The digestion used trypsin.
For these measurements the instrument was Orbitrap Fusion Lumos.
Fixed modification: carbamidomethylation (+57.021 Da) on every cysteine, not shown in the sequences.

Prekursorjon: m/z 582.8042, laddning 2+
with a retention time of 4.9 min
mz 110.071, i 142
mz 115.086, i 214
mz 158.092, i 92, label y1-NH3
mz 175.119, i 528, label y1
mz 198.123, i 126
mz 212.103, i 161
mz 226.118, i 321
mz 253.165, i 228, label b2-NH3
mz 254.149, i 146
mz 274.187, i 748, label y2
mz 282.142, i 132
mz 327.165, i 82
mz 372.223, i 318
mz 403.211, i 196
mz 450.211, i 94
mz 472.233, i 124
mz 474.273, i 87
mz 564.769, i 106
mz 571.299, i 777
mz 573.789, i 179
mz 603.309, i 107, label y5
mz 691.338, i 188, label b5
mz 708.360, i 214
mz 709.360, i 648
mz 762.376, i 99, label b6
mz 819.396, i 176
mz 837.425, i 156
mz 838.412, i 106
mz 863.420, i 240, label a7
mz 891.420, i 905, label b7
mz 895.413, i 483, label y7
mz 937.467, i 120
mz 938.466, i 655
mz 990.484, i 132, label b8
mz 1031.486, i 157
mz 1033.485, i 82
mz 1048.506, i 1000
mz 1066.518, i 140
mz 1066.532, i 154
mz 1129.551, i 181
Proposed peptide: LRYEEAEVR (almost certain)
PTMs: none; Elemental formula: C50H81N15O17; Calculated monoisotopic mass: 1163.5935 Da; Matched intensity: 35%